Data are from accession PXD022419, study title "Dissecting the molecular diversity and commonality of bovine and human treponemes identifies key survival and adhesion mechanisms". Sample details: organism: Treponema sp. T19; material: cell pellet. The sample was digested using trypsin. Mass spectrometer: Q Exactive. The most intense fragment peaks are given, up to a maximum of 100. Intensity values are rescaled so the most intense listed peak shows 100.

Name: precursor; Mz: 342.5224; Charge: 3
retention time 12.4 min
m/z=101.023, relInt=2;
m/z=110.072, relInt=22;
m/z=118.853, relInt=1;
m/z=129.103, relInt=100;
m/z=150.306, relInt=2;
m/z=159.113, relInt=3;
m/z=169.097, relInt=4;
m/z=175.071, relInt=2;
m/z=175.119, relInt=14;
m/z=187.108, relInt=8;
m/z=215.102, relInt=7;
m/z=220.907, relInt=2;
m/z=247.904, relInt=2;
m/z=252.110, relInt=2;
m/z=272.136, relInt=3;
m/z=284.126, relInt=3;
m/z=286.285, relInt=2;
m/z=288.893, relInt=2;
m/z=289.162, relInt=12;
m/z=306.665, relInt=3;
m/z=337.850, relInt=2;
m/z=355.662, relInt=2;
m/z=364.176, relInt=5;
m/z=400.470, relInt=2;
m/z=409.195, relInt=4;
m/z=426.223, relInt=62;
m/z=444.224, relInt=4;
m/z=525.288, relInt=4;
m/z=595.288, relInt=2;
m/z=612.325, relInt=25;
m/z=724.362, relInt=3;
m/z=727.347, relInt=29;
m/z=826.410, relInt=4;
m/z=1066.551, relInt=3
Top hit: AKVDSVHNR
Confidence: almost certain
Modifications: none; Formula: C42H72N16O14; Error: +3.9 ppm; Share of listed intensity explained: 62%; Bond coverage: 7 of 8; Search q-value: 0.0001; Measured neutral mass: 1024.545 Da
Matched peaks:
* 426.223 = y3
* 727.347 = y6
* 612.325 = y5
* 110.072 = imm. H
* 175.119 = y1
* 289.162 = y2
* 187.108 = int SV
* 215.102 = int VD
* 364.176 = y6++
* 169.097 = int SV-H2O
* 409.195 = y3-NH3
* 826.410 = y7
* 525.288 = y4
* 159.113 = int SV-CO
* 306.665 = y5++
* 272.136 = y2-NH3
* 355.662 = y6-NH3++
* 595.288 = y5-NH3
* 252.110 = int HN